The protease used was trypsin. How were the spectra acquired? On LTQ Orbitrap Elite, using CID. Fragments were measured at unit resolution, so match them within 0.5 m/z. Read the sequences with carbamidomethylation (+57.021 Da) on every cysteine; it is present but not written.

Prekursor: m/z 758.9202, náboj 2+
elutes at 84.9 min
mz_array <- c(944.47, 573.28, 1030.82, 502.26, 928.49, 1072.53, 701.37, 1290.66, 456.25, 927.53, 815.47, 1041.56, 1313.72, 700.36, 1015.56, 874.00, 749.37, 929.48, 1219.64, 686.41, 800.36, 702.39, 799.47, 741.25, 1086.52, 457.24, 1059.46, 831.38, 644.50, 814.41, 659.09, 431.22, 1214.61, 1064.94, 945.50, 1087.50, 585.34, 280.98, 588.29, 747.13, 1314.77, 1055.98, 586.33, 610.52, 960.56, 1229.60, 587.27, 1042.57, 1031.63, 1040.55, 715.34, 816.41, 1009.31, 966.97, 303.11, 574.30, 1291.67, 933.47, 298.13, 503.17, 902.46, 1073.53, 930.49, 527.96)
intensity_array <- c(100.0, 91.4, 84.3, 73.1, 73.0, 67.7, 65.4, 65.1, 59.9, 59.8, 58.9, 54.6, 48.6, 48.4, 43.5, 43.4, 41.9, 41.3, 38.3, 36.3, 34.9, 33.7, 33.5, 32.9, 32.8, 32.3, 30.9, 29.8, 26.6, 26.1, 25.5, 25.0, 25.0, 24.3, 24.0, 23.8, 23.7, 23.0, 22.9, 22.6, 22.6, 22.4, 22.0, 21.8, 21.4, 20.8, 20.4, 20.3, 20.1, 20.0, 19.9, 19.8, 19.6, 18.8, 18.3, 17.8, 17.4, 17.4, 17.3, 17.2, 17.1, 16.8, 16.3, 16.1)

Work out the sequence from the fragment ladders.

The 2+ precursor at m/z 758.9202 corresponds to a neutral mass of 1515.826 Da.

Here is the y series, read from the C-terminus and starting from water plus a proton (19.018):
y? 303.11: +284.09 = a gap that could be F + H, or H + M(+15.99), or K/Q + R
y? 431.22: +128.11 = K/Q
y? 502.26: +71.04 = A
y? 686.41: +184.15 = a gap that could be A + L/I, or P + S
y? 815.47: +129.06 = E
y? 944.47: +129.00 = E
y? 1072.53: +128.06 = K/Q
y? 1219.64: +147.11 = F
y? 1290.66: +71.02 = A
Subtract the last y ion from the whole peptide (MH+): 226.17 = a gap that could be E + P, or L/I + L/I

b ladder, starting at 1.007 for a proton, read from the N-terminus:
b? 298.13: +297.12 = a gap that could be C(+57.02) + H
b? 831.38: +533.25 = a gap of unknown composition
b? 1015.56: +184.18 = a gap that could be A + L/I, or P + S
b? 1086.52: +70.96 = A
b? 1214.61: +128.09 = K/Q
b? 1313.72: +99.11 = V
Whole peptide (MH+, less water) minus the last b ion: 185.10 = a gap that could be A + N, or G + K/Q

Result: {226.17}AF(K/Q)EE{184.18}A(K/Q)V{185.10}, incomplete where a mass is shown.

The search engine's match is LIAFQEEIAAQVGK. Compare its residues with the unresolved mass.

The gap of 226.17 is LI, calculated 226.168.
The gap of 184.18 is IA, calculated 184.121.
The gap of 185.10 is GK, calculated 185.116.
The peptide's calculated mass is 1515.830 Da.

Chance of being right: 99%
Peaks accounted for:
m/z 303.11: y3
m/z 431.22: y4
m/z 502.26: y5
m/z 686.41: y7
m/z 815.47: y8
m/z 944.47: y9
m/z 1072.53: y10
m/z 1219.64: y11
m/z 610.52: y11^2
m/z 1290.66: y12
m/z 298.13: b3
m/z 831.38: b7
m/z 1015.56: b9
m/z 1086.52: b10
m/z 1214.61: b11
m/z 1313.72: b12
m/z 527.96: y10-H2O^2
m/z 814.41: b7-NH3
m/z 573.28: y6 or b5
m/z 503.17: y5 M+1
m/z 816.41: y8 M+1
m/z 945.50: y9 M+1
m/z 1073.53: y10 M+1
m/z 1087.50: b10 M+1
m/z 1291.67: y12 M+1
m/z 1314.77: b12 M+1